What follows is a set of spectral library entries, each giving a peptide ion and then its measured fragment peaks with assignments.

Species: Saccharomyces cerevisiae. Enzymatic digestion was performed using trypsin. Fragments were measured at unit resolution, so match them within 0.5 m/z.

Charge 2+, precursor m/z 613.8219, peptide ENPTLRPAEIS
226.12 (62) [b2-H2O] | 244.13 (125) [b2]
245.14 (64) | 347.73 (47)
383.26 (279) | 406.21 (190)
424.22 (146) [b4-H2O] | 431.77 (65)
439.80 (86) | 440.80 (53)
442.23 (114) [b4] | 443.29 (49)
451.30 (59) | 468.34 (75)
483.32 (73) | 492.32 (1000) [y9²⁺]
492.82 (273) | 495.79 (68)
504.80 (91) [b9²⁺] | 516.30 (134) [y5]
522.35 (124) | 532.82 (54)
539.71 (48) | 561.34 (162) [b10²⁺]
561.84 (79) | 587.25 (48)
592.28 (51) | 595.85 (70)
596.35 (156) | 597.84 (50)
604.86 (60) [parent-H2O²⁺] | 605.26 (52)
605.35 (85) | 619.40 (120)
620.41 (67) | 672.40 (183) [y6]
673.39 (44) [y6 isotope] | 673.41 (85)
674.41 (84) | 693.40 (112) [b6-H2O]
694.40 (64) | 703.41 (52)
711.42 (134) [b6] | 720.44 (55)
738.46 (48) | 751.44 (49)
765.46 (292) | 766.46 (122)
767.47 (73) | 785.48 (140) [y7]
786.47 (78) [y7 isotope] | 787.49 (44)
850.55 (69) | 878.54 (47)
880.50 (86) | 886.53 (54) [y8]
887.53 (106) | 983.59 (615) [y9]
984.59 (238) [y9 isotope] | 990.53 (256) [b9-H2O]
991.54 (105) | 1008.55 (130) [b9]
1009.55 (79) [b9 isotope] | 1010.54 (46)
Chance of being right: 99%